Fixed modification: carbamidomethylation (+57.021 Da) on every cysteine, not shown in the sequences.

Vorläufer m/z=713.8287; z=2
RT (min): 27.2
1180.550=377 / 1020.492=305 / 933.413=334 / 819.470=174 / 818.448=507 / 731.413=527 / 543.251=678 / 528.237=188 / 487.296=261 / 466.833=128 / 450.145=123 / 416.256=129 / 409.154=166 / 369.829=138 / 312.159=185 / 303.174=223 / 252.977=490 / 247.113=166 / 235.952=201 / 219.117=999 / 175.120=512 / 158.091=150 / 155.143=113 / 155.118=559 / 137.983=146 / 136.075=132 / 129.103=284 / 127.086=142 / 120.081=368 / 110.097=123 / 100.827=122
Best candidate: M[Oxidation]VCSDSPFAGALR (50%); alternatively M[Oxidation]VCSDSPFAGAIR (50%)
Mass alone cannot separate the I and L versions.
Neutral mass: 1425.643 Da
Peaks accounted for, taking the likeliest candidate: 219.117 [a2+], 731.413 [y7+], 175.120 [y1+], 818.448 [y8+], 1180.550 [y11+], 120.081 [immonium F], 1020.492 [y10+], 487.296 [y5+], 247.113 [b2+], 158.091 [y1-NH3+], 416.256 [y4+]

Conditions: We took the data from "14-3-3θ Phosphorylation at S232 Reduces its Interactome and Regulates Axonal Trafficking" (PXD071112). The sample analysed here came from Mus musculus. Sample conditions: material: cerebral cortex; genotype: Cre control; sex: male; time: 3 months of age; extract: anti-14-3-3θ immunoprecipitation. enzyme=trypsin. Which instrument and fragmentation? LTQ Orbitrap Velos and HCD.